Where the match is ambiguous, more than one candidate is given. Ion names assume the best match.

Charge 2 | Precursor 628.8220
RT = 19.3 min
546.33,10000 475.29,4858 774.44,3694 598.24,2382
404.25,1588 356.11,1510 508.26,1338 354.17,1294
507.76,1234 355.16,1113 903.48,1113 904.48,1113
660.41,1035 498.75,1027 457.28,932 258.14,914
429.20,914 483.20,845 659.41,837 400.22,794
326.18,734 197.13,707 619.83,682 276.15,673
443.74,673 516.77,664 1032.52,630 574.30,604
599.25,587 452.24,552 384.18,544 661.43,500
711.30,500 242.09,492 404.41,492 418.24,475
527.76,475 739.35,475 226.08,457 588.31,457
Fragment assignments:
y2: 276.15
y3: 404.25
y4: 475.29
y5: 546.33
y6: 659.41
y7: 774.44
y8: 903.48
y8++: 452.24
y9: 1032.52
y9++: 516.77
b3: 354.17
b4: 483.20
b5: 598.24
y2-H2O: 258.14
y4-H2O: 457.28
y9-H2O++: 507.76
a3: 326.18
int(AAKE): 400.22
int(EDIA): 429.20
y9-H2O++ iso1: 508.26
y8 iso1: 904.48
What it could be:
#1 (-17.03)-QLEEDIAAKEK (very high, 99%)
Molecular formula: C54H89N13O21; Explained intensity: 74%; Backbone bonds with an ion: 8 of 10; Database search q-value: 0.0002; Protein: Tropomyosin 1 (TPM1, A0AC11BAQ7); Protein positions: 38-48; Measured neutral mass: 1255.629 Da; Residues whose order the peaks leave open: Q1-L2, E10-K11

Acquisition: The specimen is from Ovis aries. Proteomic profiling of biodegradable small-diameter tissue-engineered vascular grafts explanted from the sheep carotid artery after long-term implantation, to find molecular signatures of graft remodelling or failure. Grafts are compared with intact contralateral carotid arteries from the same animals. Protease used: trypsin. Acquired on timsTOF Pro.